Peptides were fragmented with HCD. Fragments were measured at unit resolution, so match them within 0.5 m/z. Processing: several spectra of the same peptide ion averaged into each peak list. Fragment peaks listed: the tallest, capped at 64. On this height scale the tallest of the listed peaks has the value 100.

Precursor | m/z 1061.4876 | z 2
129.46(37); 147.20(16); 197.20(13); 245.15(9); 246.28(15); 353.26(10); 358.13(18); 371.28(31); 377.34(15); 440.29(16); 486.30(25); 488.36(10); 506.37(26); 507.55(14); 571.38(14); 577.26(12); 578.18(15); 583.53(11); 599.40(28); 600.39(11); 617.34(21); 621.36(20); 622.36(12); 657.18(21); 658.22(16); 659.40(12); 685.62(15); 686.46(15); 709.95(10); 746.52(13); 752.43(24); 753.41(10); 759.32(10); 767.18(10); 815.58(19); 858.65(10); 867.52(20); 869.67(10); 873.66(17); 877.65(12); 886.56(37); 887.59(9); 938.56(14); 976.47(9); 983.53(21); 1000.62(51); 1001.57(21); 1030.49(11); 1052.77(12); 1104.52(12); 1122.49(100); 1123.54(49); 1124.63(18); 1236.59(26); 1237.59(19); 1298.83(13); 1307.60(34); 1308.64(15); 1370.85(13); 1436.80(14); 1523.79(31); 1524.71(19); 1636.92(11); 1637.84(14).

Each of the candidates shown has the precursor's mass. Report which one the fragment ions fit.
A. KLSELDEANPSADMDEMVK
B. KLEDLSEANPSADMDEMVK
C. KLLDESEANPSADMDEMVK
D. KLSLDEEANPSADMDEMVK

Which one? B, KLEDLSEANPSADMDEMVK.

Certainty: very strong
Peaks accounted for: 147.20 (y1), 246.28 (y2), 377.34 (y3), 506.37 (y4), 621.36 (y5), 752.43 (y6), 867.52 (y7), 938.56 (y8), 1122.49 (y10), 1236.59 (y11), 1307.60 (y12), 1436.80 (y13), 1523.79 (y14), 1636.92 (y15), 371.28 (b3), 486.30 (b4), 599.40 (b5), 686.46 (b6), 815.58 (b7), 886.56 (b8), 1000.62 (b9), 1370.85 (b13), 873.66 (b16++), 488.36 (y4-H2O), 1104.52 (y10-H2O), 353.26 (b3-H2O), 983.53 (b9-NH3), 571.38 (a5), 1052.77 (precursor-H2O++), 600.39 (b5 isotope), 753.41 (y6 isotope), 887.59 (b8 isotope), 1001.57 (b9 isotope), 1123.54 (y10 isotope), 1237.59 (y11 isotope), 1308.64 (y12 isotope), 1524.71 (y14 isotope), 1637.84 (y15 isotope)